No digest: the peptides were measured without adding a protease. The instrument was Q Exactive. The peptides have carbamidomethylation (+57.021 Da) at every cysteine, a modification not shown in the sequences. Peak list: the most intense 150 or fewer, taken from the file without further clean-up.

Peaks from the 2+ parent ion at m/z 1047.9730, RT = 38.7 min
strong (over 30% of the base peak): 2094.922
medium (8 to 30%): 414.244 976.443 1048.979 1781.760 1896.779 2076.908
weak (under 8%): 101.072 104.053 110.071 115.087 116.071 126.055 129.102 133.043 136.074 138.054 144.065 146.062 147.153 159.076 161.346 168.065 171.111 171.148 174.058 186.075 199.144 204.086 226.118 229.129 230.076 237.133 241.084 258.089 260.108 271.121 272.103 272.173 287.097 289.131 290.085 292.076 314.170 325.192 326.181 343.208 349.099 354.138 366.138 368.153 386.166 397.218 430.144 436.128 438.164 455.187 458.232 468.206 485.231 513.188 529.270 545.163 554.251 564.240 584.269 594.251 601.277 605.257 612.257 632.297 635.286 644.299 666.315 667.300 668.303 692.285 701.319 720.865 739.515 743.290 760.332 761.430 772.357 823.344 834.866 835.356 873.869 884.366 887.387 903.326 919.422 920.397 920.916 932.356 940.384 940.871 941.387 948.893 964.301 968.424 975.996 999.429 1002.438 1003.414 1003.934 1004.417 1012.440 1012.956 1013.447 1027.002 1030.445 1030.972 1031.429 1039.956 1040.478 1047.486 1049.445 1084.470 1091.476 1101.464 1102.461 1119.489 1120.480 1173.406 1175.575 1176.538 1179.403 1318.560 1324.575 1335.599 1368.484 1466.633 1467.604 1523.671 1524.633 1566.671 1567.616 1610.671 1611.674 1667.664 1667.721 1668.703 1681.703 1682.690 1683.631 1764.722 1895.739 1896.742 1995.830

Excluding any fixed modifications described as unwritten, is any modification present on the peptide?
Modifications to report: none.

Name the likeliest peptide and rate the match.
VVDNGSGMCKAGFAGDDAPRA [99%]

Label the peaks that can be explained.
343.208 [y3+] | 414.244 [y4+] | 529.270 [y5+] | 644.299 [y6+] | 701.319 [y7+] | 772.357 [y8+] | 919.422 [y9+] | 976.443 [y10+] | 1175.575 [y12+] | 1335.599 [y13+] | 1466.633 [y14+] | 1523.671 [y15+] | 1667.721 [y17+] | 1781.760 [y18+] | 1896.779 [y19+] | 948.893 [y19++] | 199.144 [b2+] | 314.170 [b3+] | 485.231 [b5+] | 760.332 [b8+] | 1119.489 [b11+] | 1566.671 [b16+] | 229.129 [y2-NH3+] | 326.181 [y3-NH3+] | 397.218 [y4-NH3+] | 1764.722 [y18-NH3+] | 940.384 [y19-NH3++] | 468.206 [b5-NH3+] | 554.251 [b6-H2O+] | 612.257 [b7-NH3+] | 903.326 [b9-NH3+] | 1030.445 [b10-H2O+] | 1031.429 [b10-NH3+] | 171.148 [a2+] | 2094.922 [precursor+] | 230.076 [internal-DN] | 287.097 [internal-DNG] | 289.131 [internal-CK] | 292.076 [internal-MC] | 349.099 [internal-GMC] | 386.166 [internal-VDNG] | 436.128 [internal-SGMC] | 104.053 [imm. M] | 133.043 [imm. C(cam)]

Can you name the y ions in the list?
y3, y4, y5, y6, y7, y8, y9, y10, y12, y13, y14, y15, y17, y18 and y19.

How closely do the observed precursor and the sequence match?
The calculated m/z is 1047.9702, so the error is +2.7 ppm.